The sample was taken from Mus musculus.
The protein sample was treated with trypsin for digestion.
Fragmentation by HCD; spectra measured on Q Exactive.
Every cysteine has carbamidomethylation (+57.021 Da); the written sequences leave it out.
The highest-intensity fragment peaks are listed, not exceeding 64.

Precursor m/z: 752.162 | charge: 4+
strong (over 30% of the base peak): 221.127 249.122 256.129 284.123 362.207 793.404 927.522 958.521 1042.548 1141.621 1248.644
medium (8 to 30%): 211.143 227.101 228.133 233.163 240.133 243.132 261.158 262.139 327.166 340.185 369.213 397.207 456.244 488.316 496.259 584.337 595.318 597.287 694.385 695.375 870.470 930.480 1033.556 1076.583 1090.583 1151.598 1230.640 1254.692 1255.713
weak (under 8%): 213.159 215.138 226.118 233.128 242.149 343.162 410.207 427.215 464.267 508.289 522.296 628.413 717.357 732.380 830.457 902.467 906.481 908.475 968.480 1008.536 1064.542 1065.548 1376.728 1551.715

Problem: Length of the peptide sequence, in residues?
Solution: 29 amino acid residues.

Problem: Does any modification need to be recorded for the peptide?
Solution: No, nothing to report.

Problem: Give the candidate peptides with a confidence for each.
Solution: GPELSLASVHVPLESIKPSSALPVTAYDK, secure

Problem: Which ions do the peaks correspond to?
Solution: 262.139 -> y2, 597.287 -> y5, 793.404 -> y7, 906.481 -> y8, 1064.542 -> y10, 1151.598 -> y11, 1248.644 -> y12, 1376.728 -> y13, 958.521 -> y18^2, 1076.583 -> y20^2, 870.470 -> y25^3, 284.123 -> b3, 397.207 -> b4, 496.259 -> b10^2, 1090.583 -> b11, 1255.713 -> b25^2, 1230.640 -> y12-18, 256.129 -> a3, 369.213 -> a4, 340.185 -> int. PEL, 343.162 -> int. PSSA, 427.215 -> int. PELS, 456.244 -> int. PSSAL, 1065.548 -> y10 isotope

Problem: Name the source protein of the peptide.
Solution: ADP-ribosylation factor-binding protein GGA3 (Gga3, Q8BMI3), residues 571 to 599.

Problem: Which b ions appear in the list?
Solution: b3, b4, b10, b11 and b25.